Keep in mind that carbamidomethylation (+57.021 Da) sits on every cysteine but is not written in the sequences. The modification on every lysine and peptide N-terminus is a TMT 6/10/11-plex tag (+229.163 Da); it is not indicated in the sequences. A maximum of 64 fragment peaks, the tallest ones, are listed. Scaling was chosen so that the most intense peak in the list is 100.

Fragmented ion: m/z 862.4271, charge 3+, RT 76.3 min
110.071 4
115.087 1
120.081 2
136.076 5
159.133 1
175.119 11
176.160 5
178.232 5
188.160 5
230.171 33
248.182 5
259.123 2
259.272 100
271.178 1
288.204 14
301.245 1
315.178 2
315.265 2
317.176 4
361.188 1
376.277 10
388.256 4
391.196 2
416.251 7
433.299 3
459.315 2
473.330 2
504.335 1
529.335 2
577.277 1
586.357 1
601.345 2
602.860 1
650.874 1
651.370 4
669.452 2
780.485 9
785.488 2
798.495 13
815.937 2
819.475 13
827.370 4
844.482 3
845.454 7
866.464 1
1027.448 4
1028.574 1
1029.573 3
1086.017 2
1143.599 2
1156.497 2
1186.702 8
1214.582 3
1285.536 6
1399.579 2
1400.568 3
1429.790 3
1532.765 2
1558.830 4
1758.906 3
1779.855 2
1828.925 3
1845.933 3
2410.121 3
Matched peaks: Imm-Y (136.076); y1 (175.119); tag ion (230.171); a1 (388.256); y3 (391.196); b1 (416.251); b2 (529.335); y4 (577.277); b3 (586.357); b7(2+) (650.874); y6 (827.370); y8 (1027.448); y9 (1156.497); b6 (1186.702); y10 (1285.536); y11 (1399.579); b8 (1429.790); b9 (1558.830); b11 (1758.906); b12-NH3 (1828.925); b12 (1845.933)
Candidates, best first:
1. WLGKQDNEEAESYWSER (almost certain, 99%)
PTMs: only the fixed ones; Molecular formula: C109[13C]8H171N27[15N]2O37; Monoisotopic mass: 2584.2600 Da; Error: -0.2 ppm; Share of listed intensity explained: 30%; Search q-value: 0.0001; Source protein: Surfactin synthase subunit 2 (srfAB, Q04747); Precursor neutral mass: 2584.259 Da

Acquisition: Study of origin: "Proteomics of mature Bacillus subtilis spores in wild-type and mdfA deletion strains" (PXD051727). The sample material stems from Bacillus subtilis PY79. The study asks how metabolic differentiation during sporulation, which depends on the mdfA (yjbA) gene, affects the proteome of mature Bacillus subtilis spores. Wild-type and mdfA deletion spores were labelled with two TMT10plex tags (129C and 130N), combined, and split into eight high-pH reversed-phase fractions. Sample details: strain: PY79; material: mature spores; extract: high pH reversed-phase peptide fraction; fraction: 3. The proteins were cleaved with trypsin. Acquisition was done on Orbitrap Fusion.